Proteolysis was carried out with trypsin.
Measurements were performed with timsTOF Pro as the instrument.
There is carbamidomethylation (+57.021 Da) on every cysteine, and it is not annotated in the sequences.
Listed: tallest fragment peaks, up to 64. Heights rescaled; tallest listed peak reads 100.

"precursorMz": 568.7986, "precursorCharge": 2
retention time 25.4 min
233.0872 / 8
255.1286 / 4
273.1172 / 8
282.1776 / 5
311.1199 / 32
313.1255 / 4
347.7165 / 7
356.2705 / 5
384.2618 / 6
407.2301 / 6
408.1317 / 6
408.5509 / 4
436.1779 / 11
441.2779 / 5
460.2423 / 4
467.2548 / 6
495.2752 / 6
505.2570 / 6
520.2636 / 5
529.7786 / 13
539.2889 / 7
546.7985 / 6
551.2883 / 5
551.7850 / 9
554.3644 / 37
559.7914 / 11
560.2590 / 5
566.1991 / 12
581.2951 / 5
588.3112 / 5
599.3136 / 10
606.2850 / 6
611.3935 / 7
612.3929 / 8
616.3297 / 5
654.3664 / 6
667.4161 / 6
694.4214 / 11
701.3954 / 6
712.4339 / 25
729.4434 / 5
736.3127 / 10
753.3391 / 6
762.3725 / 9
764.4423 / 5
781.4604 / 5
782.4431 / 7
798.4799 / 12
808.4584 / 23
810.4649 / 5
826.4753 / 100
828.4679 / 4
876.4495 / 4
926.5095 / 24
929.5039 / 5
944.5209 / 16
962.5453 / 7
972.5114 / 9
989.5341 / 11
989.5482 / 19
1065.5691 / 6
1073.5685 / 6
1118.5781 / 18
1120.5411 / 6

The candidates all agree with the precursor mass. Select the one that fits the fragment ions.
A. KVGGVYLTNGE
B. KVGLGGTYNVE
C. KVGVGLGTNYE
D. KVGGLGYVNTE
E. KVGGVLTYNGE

Answer: C

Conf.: 0.99
Peaks accounted for: int. GTN 273.1172, y2 311.1199, b8-H2O 2+ 347.7165, b4 384.2618, b5 441.2779, b10 2+ 495.2752, b6 554.3644, precursor-H2O 2+ 559.7914, y5-NH3 566.1991, b7 611.3935, b8-H2O 694.4214, b8 712.4339, y7-NH3 736.3127, y7 753.3391, a9 798.4799, b9-H2O 808.4584, b9 826.4753, b10-NH3 972.5114, b10 989.5482